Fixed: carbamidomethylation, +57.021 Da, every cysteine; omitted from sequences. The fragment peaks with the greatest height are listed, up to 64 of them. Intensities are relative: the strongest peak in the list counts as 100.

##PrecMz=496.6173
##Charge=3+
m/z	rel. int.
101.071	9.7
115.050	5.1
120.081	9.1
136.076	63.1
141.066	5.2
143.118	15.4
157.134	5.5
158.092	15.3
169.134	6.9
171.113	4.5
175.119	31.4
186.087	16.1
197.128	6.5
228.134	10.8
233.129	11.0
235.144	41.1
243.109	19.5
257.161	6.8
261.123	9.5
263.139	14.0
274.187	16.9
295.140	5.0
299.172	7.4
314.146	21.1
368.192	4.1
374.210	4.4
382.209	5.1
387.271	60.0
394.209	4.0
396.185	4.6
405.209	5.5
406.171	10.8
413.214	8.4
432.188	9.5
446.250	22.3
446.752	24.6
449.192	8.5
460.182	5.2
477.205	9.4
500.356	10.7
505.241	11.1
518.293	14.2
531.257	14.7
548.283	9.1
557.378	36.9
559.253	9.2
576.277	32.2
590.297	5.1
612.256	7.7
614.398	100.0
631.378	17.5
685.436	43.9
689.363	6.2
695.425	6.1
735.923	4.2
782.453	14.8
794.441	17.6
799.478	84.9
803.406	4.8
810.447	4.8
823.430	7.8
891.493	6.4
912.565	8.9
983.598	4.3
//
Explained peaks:
y6 614.398
y8 799.478
Imm-Y 136.076
y3 387.271
y7 685.436
a2 235.144
y5 557.378
b6 576.277
y1 175.119
int. GGQA 314.146
int. GGQ 243.109
y2 274.187
int. GQ 186.087
int. GI-28 143.118
y1-17 158.092
y8-17 782.453
b2 263.139
b5 505.241
int. YGGQ 406.171
int. IN 228.134
y4 500.356
Imm-Q 101.071
b6-17 559.253
a6 548.283
y9 912.565
int. AIN 299.172
y2-17 257.161
b7 689.363
int. GG 115.050
b8 803.406
int. GI 171.113
y10 983.598
Putative peptide: VYGGQAINAGGIIVR
Conf.: 0.99
Other possibilities: none
Chemical formula: C66H110N20O19
Intensity explained: 73%
Backbone bonds with an ion: 11 of 14
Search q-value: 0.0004
Protein: Large ribosomal subunit protein bL27 (rpmA, Q2SZG1)
Protein positions: 25-39
Observed mass: 1486.830 Da

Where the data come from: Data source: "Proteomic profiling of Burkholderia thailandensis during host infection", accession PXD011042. The study covers Homo sapiens and Burkholderia thailandensis. Experimental condition: extract: total lysate (input); fraction: gel band 10. Protease: trypsin. Note that the instrument was Q Exactive.